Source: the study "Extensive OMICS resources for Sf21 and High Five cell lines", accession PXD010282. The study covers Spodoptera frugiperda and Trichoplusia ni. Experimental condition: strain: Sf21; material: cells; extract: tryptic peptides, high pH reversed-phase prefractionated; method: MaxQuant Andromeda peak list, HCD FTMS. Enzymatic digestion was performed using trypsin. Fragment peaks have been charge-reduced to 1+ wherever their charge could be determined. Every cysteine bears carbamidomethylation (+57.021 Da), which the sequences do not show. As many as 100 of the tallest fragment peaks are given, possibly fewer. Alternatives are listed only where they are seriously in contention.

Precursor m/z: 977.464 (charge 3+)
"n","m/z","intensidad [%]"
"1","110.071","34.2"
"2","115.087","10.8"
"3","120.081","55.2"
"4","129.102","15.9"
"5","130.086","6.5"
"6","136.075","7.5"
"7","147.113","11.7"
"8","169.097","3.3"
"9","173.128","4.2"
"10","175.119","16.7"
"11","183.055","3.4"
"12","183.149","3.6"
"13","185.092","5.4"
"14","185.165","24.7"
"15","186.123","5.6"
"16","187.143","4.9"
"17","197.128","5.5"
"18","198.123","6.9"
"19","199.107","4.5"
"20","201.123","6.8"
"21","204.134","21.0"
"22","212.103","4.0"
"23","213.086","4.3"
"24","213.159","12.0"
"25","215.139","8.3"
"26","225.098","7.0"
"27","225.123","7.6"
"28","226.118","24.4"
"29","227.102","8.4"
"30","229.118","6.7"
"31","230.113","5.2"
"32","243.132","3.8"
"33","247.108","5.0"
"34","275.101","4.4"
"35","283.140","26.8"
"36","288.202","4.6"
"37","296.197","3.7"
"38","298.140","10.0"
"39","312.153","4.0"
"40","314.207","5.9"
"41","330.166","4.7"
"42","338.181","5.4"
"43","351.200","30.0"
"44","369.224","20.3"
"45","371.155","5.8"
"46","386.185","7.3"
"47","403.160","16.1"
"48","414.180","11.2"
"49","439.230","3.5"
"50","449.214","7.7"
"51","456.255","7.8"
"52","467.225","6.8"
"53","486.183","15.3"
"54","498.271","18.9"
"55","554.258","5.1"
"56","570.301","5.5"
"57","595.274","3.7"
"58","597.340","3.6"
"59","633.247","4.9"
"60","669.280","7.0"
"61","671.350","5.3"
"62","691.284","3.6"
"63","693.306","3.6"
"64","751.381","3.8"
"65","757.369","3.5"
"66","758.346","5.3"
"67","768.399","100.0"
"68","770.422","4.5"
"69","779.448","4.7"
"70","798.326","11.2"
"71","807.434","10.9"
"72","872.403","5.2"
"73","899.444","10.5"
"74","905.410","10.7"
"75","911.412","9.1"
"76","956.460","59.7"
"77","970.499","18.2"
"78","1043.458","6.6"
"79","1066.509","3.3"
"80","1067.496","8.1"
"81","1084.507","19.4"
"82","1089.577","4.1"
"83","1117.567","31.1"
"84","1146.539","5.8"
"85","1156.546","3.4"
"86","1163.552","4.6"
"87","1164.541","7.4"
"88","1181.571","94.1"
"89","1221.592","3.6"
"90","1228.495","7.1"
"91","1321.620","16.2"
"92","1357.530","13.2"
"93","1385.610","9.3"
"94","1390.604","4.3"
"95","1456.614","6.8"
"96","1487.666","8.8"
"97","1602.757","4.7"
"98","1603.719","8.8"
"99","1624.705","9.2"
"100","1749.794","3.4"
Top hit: VITLDQHYFPSADDFPQGMPTNSPPR (very high, 99%)
Theoretical neutral mass: 2929.3705 Da | Explained intensity: 60% | Bonds covered: 14 of 25 | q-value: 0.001 | Neutral mass: 2929.370 Da
Labelled peaks: y1 (175.119); y3 (369.224); y4 (456.255); y5 (570.301); y6 (671.350); y7 (768.399); y8 (899.444); y9 (956.460); y11 (1181.571); b2 (213.159); b3 (314.207); b7 (807.434); b8 (970.499); b9 (1117.567); y4-17 (439.230); y10-18 (1066.509); y10-17 (1067.496); y11-18 (1163.552); y11-17 (1164.541); b3-18 (296.197); a2 (185.165); a9 (1089.577); int PS (185.092); int IT-28 (187.143); int IT-18 (197.128); int PQ-28 (198.123); int PT (199.107); int LD-28 (201.123); int IT (215.139); int PQ (226.118); int LD (229.118); int PQG (283.140); int TLD-18 (312.153); int TLD (330.166); int PSAD (371.155); int PQGM (414.180); int PSADD (486.183); int PSADDF (633.247); imm. H (110.071); imm. F (120.081); imm. Y (136.075)